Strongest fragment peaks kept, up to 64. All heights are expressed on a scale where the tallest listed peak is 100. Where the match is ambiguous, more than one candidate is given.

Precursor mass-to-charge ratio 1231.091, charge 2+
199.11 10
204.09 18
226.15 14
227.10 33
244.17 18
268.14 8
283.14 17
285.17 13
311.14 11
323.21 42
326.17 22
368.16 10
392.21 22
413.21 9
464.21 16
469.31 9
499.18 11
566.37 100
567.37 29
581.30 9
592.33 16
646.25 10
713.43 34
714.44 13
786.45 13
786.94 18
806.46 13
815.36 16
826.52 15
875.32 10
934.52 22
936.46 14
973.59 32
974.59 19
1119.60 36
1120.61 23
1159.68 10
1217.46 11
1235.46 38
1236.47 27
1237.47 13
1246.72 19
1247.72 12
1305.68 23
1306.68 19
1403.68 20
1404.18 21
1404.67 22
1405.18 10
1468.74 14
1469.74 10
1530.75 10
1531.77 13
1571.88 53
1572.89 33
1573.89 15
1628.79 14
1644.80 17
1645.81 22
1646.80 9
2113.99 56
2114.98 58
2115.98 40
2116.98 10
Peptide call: unidentified
Measured neutral mass: 2460.167 Da

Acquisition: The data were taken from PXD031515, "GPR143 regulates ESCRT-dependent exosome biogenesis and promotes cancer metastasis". Material from Homo sapiens was analysed. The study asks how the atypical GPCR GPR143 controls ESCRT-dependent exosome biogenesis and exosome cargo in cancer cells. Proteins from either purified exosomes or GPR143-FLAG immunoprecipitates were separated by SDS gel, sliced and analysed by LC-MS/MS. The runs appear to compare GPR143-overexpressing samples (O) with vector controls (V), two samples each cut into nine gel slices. Data acquired on Q Exactive. Expect fragment mass errors of up to 0.5 m/z.